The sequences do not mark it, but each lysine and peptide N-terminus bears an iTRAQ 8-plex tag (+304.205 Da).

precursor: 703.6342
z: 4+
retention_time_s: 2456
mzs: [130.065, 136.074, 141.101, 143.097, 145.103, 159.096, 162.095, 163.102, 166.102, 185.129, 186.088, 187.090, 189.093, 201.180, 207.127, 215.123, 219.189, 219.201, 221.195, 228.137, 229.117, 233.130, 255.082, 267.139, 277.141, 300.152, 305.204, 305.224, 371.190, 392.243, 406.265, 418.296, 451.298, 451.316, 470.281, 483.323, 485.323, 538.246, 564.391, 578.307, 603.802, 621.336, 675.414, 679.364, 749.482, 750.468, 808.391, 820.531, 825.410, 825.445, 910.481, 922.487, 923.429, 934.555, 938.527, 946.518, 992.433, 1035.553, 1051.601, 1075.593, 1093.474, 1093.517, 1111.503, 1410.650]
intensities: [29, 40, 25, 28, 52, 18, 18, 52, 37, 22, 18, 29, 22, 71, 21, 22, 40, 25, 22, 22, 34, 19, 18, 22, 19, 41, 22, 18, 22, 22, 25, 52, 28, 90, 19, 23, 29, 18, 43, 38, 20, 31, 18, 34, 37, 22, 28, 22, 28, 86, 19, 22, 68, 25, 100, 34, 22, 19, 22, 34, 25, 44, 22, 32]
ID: SGETEDSTIADLAVALNAGQIK (prob. 99%)
Modifications: only the fixed ones; Formula: C106[13C]14H203N31[15N]2O43; Precursor error: -1.6 ppm; Matched intensity: 28%; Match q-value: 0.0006; Protein match: Enolase (eno, A0A097QRX4); Organism: Thermococcus eurythermalis
Annotated peaks: 451.316: y1, 564.391: y2, 749.482: y4, 820.531: y5, 934.555: y6, 392.243: b1, 578.307: b3, 679.364: b4, 808.391: b5, 923.429: b6, 1111.503: b8, 1410.650: b11, 992.433: b7-H2O, 1093.474: b8-H2O, 300.152: internal IAD, 371.190: internal ADLA

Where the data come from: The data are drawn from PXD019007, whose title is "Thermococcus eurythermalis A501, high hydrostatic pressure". Sample from Thermococcus eurythermalis. Quantitative proteomics of the hyperthermophilic, piezophilic archaeon Thermococcus eurythermalis A501 under extreme stresses, here high hydrostatic pressure. Cells grown at 40 MPa (at 85°C and 95°C) were compared with the optimal condition (85°C, pH 7, 2.3% NaCl, 10 MPa), using quadruplicate cultures and 8-plex iTRAQ labelling. Experimental condition: strain: A501; material: cells; medium: Thermococcales rich medium; genome: CP008887-CP008888. Digestion protease: trypsin. MS/MS acquired on TripleTOF 5600.